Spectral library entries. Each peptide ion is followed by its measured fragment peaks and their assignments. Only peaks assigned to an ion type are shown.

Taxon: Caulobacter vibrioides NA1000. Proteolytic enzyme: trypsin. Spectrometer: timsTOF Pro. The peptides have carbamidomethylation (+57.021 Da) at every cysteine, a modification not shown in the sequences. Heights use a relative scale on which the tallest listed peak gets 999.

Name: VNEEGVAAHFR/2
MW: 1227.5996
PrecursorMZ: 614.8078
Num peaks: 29
214.118 52 b_2
241.080 28 int EE-H2O
259.092 46 int EE
305.160 66 y_2-NH3
322.189 61 y_2
326.129 71 b_3-NH3
343.165 66 b_3
373.133 149 int NEE
379.208 44 y_7 2+
430.154 109 int NEEG
455.183 77 b_4-NH3
459.245 309 y_3
501.229 89 a_5
508.248 46 y_9 2+
512.203 51 b_5-NH3
513.258 60 y_4-NH3
529.222 29 b_5
530.284 396 y_4
556.265 44 y_10-H2O 2+
601.321 862 y_5
700.395 172 y_6
740.385 46 y_7-NH3
757.410 999 y_7
886.458 569 y_8
997.486 99 y_9-H2O
998.478 104 y_9-NH3
1015.501 220 y_9
1016.500 233 y_9 isotope
1129.531 77 y_10
Match confidence: firm

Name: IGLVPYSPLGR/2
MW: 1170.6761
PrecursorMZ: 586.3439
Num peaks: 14
284.197 153 b_3
348.158 23 int PYS
355.271 78 a_4
383.266 30 b_4
425.250 14 y_4-NH3
442.276 38 y_4
512.280 14 y_5-NH3
529.309 103 y_5
692.372 82 y_6
771.418 15 y_7-H2O
772.395 31 y_7-NH3
789.426 999 y_7
888.496 106 y_8
1058.587 35 y_10
Match confidence: firm